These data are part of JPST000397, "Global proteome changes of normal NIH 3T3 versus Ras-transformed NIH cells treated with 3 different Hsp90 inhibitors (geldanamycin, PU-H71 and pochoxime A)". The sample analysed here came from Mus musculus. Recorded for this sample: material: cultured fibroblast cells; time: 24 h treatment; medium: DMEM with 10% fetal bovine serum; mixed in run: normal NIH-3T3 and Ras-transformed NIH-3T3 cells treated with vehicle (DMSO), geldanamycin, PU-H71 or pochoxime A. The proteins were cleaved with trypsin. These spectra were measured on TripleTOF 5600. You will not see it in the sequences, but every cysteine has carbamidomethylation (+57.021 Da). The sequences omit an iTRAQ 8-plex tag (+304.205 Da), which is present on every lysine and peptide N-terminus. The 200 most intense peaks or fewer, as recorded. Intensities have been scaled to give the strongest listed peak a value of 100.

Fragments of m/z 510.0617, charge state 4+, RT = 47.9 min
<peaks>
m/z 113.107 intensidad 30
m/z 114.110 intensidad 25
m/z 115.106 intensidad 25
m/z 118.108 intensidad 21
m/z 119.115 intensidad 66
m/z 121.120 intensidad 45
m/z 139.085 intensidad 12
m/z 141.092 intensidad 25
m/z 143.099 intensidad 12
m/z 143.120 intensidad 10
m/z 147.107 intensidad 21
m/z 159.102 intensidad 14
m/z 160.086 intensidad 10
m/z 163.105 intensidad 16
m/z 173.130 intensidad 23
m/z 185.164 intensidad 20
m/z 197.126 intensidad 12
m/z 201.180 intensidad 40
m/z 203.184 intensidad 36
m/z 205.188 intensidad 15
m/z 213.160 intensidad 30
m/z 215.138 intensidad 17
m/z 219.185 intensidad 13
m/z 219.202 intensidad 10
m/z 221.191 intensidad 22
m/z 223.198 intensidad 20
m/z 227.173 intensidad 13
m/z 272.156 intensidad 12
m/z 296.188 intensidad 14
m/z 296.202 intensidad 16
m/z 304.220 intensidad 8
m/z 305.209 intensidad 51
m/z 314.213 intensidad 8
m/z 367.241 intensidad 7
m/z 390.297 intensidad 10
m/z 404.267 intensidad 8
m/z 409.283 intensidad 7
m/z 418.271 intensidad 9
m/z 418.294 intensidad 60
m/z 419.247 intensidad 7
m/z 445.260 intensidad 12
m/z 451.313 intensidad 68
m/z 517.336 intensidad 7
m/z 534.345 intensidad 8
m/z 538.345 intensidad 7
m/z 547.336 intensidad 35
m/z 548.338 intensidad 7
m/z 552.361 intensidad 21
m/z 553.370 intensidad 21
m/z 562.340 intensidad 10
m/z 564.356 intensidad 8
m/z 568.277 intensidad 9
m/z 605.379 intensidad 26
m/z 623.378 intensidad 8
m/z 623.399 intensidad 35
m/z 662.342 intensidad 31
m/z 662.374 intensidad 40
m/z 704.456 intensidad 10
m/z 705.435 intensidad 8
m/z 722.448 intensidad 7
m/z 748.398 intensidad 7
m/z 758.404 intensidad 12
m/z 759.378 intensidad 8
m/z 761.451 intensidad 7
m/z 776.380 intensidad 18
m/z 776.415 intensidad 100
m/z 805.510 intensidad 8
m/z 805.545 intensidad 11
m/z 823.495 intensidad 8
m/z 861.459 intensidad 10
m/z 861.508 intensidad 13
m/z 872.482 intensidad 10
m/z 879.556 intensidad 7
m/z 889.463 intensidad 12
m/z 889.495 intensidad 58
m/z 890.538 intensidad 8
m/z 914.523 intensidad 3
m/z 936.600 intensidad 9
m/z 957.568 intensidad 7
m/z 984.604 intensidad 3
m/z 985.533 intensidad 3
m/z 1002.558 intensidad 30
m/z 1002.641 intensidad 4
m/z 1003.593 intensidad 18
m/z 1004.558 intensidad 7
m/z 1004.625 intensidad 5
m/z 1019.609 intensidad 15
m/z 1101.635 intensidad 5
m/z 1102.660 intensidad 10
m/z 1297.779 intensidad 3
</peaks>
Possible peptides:
- LEDNLLVLTVATK, secure, 99%
PTMs: only the fixed ones; Calculated mass: 2036.2343 Da; Mass error: -8.1 ppm; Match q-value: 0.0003; Precursor neutral mass: 2036.218 Da
Explained peaks: y1 451.31, y2 552.36, y3 623.40, y6 936.60, b1 418.29, b2 547.34, b3 662.37, b4 776.42, b5 889.50, b6 1002.56, b7 1101.64, y2-H2O 534.35, y3-H2O 605.38, y4-H2O 704.46, y4-NH3 705.44, y5-H2O 805.51, b4-H2O 758.40, b4-NH3 759.38, b6-NH3 985.53, b9-H2O 1297.78, a1 390.30, internal-TVA 272.16, cleaved tag 305.21, tag reporter 113.11, tag reporter 114.11, tag reporter 115.11, tag reporter 118.11, tag reporter 119.12, tag reporter 121.12, b2 isotope 548.34